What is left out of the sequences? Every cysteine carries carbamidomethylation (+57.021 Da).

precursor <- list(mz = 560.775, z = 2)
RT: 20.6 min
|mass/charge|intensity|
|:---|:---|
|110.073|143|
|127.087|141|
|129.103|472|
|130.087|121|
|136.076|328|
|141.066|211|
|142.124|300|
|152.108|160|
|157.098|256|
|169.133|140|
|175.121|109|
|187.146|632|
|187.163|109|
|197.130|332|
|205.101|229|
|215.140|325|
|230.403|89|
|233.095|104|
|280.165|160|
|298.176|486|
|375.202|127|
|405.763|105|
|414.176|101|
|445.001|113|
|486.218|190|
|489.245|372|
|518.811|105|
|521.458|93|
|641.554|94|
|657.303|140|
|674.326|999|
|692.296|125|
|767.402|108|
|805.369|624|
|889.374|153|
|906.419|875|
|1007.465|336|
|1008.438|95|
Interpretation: LTTMNANNNK (99%)
Modifications: none
Chemical formula: C44H77N15O17S
Theoretical neutral mass: 1119.5343 Da
Share of listed intensity explained: 65%
Cleavages seen: 6 of 9
Taxon: Pogona vitticeps
Stretches of unproven order: N5-A6, N8-K10
Labelled peaks: 674.33 is y6; 906.42 is y8; 187.15 is a2; 805.37 is y7; 298.18 is b3-18; 129.10 is y1-18; 489.25 is y4; 1007.47 is y9; 197.13 is b2-18; 215.14 is b2; 205.10 is internal TM-28; 657.30 is y6-17; 375.20 is y3; 130.09 is y1-17; 233.10 is internal TM; 414.18 is internal NANN

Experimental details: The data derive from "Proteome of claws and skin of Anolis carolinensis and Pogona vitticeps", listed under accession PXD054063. The study's record names Anolis carolinensis and Pogona vitticeps. Tissue lysed in urea/thiourea/CHAPSO/DTT at 70 °C, homogenized, reduced, alkylated, SP3 bead cleanup, trypsin/LysC digestion, SPE; nano-LC Ultimate 3000 with Orbitrap Exploris 480 and FAIMS. The sample: material: back skin. Enzymatic digestion was performed using trypsin. The mass spectrometer used was Orbitrap Exploris 480, with HCD as the fragmentation method.